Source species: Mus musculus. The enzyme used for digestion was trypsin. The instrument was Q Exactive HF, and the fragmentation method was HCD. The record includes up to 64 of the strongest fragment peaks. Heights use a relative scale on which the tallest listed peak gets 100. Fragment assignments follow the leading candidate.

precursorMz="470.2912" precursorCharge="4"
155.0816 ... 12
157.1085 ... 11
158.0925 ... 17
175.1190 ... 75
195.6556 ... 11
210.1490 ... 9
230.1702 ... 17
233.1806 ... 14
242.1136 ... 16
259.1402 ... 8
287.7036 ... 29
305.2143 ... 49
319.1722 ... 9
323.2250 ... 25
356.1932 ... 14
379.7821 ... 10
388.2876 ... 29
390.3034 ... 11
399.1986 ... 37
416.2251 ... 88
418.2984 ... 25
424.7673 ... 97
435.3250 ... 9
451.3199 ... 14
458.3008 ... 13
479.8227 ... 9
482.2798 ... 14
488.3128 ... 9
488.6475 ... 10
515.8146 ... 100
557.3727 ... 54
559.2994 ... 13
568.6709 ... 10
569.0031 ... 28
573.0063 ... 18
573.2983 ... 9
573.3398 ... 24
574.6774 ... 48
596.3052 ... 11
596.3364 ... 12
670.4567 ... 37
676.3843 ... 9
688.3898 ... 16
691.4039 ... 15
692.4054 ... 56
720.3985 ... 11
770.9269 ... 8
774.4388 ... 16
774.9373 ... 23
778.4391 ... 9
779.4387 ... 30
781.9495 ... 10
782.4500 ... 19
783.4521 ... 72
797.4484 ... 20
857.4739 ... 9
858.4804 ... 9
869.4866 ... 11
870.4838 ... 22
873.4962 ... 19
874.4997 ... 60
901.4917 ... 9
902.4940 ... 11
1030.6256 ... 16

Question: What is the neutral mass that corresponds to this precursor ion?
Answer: 1877.136 Da. Working: subtract the proton mass 1.00728 from the m/z, then multiply by 4.

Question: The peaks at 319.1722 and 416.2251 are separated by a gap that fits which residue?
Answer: The gap comes to 97.0529. The residue that fits is proline (P), residue mass 97.0528.

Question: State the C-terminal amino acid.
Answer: R, that is, arginine.

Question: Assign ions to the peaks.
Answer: 175.12 is y1 +R; 319.17 is y3 +GS; 416.23 is y4 +P; 424.77 is y5++ +K[TMTpro]; 482.28 is y6++ +D; 596.34 is y8++ +VE; 418.30 is b1 +[TMTpro]-I; 287.70 is b2++ +R; 458.30 is b5++ +LVE; 1030.63 is b6 +D; 515.81 is b6++; 488.31 is b7+++ +K[TMTpro]; 157.11 is y1-H2O; 158.09 is y1-NH3; 399.20 is y4-NH3; 557.37 is b2-NH3; 670.46 is b3-NH3; 390.30 is a1; 155.08 is PG internal; 242.11 is PGS internal; 305.21 is whole tag; 488.65 is b7+++ isotope

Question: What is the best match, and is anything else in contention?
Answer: [TMTpro]-IRLVEDK[TMTpro]PGSR (0.99)